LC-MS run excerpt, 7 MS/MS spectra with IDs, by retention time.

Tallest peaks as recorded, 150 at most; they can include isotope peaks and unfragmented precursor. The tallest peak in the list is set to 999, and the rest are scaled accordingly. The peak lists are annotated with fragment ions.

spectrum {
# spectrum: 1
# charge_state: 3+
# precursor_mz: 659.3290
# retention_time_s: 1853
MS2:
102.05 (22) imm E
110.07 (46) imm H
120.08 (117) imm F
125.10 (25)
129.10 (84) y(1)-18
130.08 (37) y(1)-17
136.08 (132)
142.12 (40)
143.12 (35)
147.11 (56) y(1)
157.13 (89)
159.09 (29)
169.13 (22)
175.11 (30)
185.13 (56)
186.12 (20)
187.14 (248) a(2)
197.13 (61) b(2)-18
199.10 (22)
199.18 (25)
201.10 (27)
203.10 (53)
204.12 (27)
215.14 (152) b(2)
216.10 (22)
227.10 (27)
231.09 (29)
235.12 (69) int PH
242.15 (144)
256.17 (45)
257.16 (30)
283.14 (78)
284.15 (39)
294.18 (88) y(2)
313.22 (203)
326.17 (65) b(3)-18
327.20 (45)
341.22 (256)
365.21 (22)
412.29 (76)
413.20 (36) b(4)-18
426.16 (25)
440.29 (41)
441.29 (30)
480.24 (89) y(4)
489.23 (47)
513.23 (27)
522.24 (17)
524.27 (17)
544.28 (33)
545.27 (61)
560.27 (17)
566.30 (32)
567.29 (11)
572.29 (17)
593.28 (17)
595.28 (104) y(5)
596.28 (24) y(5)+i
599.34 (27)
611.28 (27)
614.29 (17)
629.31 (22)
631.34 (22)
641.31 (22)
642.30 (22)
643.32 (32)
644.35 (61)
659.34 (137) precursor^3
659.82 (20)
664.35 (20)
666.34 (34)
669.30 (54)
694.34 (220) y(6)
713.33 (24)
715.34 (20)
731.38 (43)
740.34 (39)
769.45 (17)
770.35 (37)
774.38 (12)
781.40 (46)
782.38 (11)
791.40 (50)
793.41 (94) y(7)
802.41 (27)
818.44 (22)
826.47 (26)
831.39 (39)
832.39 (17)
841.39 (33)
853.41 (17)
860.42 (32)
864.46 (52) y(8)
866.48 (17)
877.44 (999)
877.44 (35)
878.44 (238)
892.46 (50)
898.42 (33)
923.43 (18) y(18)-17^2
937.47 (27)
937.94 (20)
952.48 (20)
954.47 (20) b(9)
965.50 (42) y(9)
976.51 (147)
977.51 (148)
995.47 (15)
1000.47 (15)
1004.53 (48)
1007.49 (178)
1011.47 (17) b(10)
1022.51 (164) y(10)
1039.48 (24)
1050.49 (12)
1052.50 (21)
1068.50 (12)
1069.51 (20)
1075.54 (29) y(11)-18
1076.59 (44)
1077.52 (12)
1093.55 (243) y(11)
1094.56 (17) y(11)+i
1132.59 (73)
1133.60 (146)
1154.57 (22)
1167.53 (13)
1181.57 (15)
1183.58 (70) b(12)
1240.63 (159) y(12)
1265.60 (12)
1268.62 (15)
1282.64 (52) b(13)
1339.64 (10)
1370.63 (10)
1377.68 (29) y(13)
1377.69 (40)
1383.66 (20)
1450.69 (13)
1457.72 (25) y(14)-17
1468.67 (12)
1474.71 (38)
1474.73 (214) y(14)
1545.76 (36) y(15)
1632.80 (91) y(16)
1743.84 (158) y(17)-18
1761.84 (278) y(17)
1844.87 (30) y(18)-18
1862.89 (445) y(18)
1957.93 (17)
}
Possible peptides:
1) LTESAPHFAGTAVVDGEFK [99%]
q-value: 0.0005
Residues the ladder does not order: G16-E17

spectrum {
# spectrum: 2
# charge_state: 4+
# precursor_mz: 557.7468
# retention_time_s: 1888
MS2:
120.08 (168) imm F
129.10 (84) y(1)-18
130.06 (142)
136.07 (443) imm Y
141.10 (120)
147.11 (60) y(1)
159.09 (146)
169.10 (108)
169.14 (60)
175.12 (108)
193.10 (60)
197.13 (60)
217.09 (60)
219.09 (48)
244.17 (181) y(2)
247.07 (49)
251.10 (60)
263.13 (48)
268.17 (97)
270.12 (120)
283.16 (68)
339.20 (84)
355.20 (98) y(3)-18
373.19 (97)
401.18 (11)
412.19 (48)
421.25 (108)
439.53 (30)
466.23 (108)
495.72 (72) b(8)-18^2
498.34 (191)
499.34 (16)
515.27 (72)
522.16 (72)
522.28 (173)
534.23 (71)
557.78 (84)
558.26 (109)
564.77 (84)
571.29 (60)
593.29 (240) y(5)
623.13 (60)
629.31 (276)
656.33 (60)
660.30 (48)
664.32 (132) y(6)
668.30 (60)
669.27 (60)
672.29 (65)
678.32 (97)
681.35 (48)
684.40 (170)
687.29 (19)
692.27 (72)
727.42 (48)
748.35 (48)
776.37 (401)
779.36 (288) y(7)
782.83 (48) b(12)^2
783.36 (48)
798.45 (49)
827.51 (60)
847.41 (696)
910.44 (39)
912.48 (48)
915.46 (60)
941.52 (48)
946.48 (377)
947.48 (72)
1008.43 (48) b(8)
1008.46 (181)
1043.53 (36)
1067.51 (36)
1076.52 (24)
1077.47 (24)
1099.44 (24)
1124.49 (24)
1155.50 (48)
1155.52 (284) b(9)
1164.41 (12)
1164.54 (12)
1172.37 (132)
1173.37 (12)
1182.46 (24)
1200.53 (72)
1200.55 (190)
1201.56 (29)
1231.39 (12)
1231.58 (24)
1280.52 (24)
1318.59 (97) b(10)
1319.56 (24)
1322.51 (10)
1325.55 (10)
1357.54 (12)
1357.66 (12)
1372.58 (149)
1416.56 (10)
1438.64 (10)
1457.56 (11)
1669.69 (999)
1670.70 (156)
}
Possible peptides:
1) HFNWAHSQFYMDAGYEPK [90%]
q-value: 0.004
Residues the ladder does not order: H1-Q8, G14-E16

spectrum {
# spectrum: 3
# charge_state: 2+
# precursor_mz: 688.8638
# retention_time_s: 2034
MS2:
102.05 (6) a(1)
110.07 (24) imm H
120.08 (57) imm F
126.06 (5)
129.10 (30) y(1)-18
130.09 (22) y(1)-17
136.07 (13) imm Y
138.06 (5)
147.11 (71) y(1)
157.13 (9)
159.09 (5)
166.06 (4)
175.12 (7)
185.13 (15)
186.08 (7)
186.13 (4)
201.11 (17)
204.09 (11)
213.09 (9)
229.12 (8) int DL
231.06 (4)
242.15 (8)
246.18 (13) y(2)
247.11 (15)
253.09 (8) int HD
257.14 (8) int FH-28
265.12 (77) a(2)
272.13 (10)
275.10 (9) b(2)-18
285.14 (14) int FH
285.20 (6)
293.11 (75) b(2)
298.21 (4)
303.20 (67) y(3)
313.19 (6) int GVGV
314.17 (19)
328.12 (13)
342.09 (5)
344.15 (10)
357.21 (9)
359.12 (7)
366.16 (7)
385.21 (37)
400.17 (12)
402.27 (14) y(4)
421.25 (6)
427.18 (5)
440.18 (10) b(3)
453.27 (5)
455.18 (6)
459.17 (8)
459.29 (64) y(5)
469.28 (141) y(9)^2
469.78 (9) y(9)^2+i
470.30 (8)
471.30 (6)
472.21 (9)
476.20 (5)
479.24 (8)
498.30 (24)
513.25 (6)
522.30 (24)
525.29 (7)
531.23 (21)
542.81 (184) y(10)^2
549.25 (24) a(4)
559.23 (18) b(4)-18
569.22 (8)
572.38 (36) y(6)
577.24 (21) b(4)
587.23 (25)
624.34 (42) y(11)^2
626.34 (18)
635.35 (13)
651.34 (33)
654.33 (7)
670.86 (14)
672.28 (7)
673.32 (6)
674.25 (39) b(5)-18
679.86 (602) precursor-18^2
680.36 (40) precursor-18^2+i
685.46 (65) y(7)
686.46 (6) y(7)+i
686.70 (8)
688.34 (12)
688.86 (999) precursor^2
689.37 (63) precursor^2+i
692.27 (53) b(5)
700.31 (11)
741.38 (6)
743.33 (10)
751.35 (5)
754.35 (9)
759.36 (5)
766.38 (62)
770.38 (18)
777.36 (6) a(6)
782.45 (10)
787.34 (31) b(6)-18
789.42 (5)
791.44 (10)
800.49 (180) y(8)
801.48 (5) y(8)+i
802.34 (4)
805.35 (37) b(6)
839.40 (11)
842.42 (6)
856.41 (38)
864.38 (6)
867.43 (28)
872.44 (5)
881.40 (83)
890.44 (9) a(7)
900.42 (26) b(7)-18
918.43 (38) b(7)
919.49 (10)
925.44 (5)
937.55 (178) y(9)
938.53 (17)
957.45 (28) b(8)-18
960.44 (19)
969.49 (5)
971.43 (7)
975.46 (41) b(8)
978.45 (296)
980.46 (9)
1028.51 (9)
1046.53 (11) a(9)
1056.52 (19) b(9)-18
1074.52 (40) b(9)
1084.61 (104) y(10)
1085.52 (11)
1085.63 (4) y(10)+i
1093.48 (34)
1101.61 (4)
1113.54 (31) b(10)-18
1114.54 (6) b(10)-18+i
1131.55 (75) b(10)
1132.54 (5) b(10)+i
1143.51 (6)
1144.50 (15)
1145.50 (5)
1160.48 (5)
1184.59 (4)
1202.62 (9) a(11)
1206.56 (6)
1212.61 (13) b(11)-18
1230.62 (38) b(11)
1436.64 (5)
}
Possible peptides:
1) EYFHDLLGVGVK [99%]
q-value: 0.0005
Residues the ladder does not order: none

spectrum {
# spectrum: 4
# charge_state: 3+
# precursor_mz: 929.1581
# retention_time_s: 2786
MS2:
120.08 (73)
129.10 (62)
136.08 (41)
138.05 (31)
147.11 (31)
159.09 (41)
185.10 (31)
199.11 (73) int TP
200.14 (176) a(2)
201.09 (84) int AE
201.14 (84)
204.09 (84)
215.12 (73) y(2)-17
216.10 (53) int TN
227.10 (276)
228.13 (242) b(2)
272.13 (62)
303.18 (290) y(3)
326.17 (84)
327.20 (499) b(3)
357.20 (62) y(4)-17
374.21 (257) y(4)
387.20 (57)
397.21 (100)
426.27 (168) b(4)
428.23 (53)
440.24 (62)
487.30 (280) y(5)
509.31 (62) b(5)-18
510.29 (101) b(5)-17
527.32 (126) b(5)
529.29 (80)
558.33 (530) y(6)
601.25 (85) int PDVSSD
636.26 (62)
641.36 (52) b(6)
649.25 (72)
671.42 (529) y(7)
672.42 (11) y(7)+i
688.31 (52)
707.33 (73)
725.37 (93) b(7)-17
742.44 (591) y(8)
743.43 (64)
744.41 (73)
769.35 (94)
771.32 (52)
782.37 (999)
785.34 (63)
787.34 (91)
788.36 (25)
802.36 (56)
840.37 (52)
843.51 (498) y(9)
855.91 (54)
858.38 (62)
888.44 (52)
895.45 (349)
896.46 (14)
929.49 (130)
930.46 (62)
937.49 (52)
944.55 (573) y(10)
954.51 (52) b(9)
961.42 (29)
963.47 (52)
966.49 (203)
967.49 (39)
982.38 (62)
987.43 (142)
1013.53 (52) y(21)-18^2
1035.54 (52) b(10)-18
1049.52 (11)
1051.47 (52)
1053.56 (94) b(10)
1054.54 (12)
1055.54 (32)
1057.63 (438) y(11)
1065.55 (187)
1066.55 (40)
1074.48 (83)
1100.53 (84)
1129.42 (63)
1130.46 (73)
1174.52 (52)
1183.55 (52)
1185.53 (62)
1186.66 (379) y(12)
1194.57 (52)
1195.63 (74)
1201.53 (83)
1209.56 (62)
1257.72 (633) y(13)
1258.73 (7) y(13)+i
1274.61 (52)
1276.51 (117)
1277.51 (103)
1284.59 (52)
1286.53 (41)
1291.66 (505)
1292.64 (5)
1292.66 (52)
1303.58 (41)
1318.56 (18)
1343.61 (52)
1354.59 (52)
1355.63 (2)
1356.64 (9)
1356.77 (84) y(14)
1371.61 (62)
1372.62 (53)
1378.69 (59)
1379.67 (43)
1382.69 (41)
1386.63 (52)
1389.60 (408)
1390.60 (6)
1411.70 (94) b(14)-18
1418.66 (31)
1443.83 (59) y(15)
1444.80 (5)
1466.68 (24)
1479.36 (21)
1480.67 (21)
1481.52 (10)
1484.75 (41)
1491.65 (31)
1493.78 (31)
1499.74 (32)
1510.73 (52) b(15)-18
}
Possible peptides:
1) NIVVTNTPDVSSDSVAELTTALALAAGR [99%]
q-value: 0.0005
Residues the ladder does not order: N1-I2, T7-D9, S11-D13, A26-R28

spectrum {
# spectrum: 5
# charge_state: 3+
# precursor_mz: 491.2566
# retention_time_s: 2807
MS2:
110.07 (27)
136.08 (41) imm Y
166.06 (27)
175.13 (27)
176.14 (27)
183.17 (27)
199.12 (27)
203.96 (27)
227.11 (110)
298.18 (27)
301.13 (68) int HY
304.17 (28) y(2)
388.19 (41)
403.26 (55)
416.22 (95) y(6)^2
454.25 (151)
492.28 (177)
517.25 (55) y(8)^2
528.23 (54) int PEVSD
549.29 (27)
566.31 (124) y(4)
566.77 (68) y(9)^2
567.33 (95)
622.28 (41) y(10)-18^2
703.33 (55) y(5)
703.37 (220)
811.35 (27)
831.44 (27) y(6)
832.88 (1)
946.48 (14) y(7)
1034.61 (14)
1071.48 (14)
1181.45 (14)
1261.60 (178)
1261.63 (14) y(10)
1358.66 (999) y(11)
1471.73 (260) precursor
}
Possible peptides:
1) IPEVSDKHYVER [99%]
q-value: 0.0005
Residues the ladder does not order: Y9-V10, E11-R12

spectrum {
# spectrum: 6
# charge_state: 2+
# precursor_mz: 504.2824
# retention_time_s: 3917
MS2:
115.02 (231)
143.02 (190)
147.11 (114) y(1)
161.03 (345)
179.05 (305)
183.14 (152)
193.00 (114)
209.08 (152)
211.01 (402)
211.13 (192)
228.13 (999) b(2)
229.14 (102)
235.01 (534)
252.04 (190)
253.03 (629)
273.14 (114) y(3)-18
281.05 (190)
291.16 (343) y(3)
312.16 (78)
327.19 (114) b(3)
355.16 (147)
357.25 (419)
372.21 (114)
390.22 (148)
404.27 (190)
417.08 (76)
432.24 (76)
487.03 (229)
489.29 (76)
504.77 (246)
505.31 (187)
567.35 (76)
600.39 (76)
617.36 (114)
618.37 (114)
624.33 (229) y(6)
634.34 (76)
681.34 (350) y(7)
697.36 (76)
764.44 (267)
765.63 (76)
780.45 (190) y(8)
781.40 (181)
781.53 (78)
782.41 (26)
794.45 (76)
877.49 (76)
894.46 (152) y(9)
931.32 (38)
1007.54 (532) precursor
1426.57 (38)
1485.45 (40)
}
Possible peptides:
1) INVGGYIGSK [99%]
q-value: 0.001
Residues the ladder does not order: G5-I7, G8-S9

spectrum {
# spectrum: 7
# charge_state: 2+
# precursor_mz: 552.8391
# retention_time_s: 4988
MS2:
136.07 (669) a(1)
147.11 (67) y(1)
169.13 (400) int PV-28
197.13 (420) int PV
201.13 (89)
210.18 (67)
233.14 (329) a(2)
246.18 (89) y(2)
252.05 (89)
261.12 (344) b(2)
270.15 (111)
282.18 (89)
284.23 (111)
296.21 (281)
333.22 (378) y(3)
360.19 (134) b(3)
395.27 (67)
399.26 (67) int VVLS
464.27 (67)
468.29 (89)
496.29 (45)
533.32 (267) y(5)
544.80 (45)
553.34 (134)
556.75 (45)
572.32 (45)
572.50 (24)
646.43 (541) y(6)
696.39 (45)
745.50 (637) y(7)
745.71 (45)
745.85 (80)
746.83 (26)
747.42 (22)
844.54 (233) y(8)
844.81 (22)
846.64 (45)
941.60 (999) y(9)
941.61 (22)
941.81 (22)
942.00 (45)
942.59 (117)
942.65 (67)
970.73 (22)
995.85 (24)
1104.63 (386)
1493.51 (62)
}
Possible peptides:
1) YPVVLSLSVK [99%]
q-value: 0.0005
Residues the ladder does not order: S6-L7

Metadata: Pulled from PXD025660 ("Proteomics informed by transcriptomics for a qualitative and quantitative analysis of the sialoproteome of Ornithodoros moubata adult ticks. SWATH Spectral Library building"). Sampled organism(s): Ornithodoros moubata. The study characterises the saliva proteome of adult female and male Ornithodoros moubata soft ticks to find candidate antigens for anti-tick vaccines. Three biological replicate saliva pools per sex were analysed by DDA LC-MS/MS and SWATH-MS, with a pooled sample used to build the SWATH spectral library. This dataset holds the library-building run. The sample: material: saliva; time: adult, newly moulted, 4 months old; treatment: pilocarpine-stimulated salivation. Digestion: trypsin. What were the spectra measured on? TripleTOF 6600.